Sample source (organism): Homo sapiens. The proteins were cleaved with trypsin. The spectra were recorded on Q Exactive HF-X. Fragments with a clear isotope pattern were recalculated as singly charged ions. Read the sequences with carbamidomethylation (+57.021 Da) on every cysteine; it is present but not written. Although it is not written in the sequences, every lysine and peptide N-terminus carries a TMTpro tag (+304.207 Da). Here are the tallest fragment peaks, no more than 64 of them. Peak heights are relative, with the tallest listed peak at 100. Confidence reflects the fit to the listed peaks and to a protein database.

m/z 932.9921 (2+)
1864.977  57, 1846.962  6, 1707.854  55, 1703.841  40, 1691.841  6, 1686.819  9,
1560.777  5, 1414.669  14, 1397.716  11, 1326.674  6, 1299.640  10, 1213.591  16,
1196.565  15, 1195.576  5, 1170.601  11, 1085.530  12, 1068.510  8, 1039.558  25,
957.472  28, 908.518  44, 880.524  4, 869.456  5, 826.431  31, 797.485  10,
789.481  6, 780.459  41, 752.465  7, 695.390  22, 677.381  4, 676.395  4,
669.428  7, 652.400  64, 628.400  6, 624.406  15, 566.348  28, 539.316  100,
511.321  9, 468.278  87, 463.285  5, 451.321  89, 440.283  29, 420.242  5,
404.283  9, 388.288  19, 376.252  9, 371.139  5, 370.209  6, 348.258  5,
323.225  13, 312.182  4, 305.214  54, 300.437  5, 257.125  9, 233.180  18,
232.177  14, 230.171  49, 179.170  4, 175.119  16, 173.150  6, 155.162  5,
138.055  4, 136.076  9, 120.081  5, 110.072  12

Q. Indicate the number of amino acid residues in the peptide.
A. The peptide has 10 residues.

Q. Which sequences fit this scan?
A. YAIQQMMEDK
Est. probability: 99%
Lower-ranked matches: none close

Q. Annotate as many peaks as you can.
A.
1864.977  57 precursor, 1846.962  6 ?, 1707.854  55 ?, 1703.841  40 ?, 1691.841  6 ?, 1686.819  9 ?,
1560.777  5 ?, 1414.669  14 b9, 1397.716  11 y9, 1326.674  6 y8, 1299.640  10 b8, 1213.591  16 y7,
1196.565  15 y7-17, 1195.576  5 y7-18, 1170.601  11 b7, 1085.530  12 y6, 1068.510  8 y6-17, 1039.558  25 b6,
957.472  28 y5, 908.518  44 b5, 880.524  4 a5, 869.456  5 ?, 826.431  31 y4, 797.485  10 ?,
789.481  6 ?, 780.459  41 b4, 752.465  7 a4, 695.390  22 y3, 677.381  4 y3-18, 676.395  4 ?,
669.428  7 ?, 652.400  64 b3, 628.400  6 ?, 624.406  15 a3, 566.348  28 y2, 539.316  100 b2,
511.321  9 a2, 468.278  87 b1, 463.285  5 ?, 451.321  89 y1, 440.283  29 a1, 420.242  5 ?,
404.283  9 ?, 388.288  19 ?, 376.252  9 ?, 371.139  5 ?, 370.209  6 internal IQQ, 348.258  5 ?,
323.225  13 ?, 312.182  4 ?, 305.214  54 whole tag, 300.437  5 ?, 257.125  9 internal QQ, 233.180  18 ?,
232.177  14 ?, 230.171  49 ?, 179.170  4 ?, 175.119  16 ?, 173.150  6 ?, 155.162  5 ?,
138.055  4 ?, 136.076  9 immonium Y, 120.081  5 ?, 110.072  12 ?

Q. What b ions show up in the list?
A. b1, b2, b3, b4, b5, b6, b7, b8 and b9.

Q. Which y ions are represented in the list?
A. y1, y2, y3, y4, y5, y6, y7, y8 and y9.